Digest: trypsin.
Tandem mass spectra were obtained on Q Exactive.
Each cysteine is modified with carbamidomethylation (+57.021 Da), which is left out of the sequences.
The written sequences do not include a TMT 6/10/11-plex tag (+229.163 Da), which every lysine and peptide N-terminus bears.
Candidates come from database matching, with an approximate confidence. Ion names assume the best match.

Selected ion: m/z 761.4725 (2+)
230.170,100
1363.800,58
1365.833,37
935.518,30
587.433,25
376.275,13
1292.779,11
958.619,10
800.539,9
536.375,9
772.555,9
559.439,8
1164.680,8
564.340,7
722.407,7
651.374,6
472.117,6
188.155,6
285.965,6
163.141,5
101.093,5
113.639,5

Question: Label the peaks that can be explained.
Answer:
| m/z | ion |
|---|---|
| 376.275 | y1+ |
| 564.340 | y3+ |
| 651.374 | y4+ |
| 722.407 | y5+ |
| 935.518 | y8+ |
| 587.433 | b1+ |
| 800.539 | b4+ |
| 958.619 | b6+ |
| 559.439 | a1+ |
| 230.170 | whole tag |

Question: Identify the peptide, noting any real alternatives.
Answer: KGGVASGMK
Confidence: 0.99
Not ruled out: nothing close

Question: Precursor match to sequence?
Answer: Since the calculated m/z is 761.4731, the error works out to -0.8 ppm.

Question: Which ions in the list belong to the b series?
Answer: b1, b4 and b6.

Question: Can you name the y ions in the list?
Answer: y1, y3, y4, y5 and y8.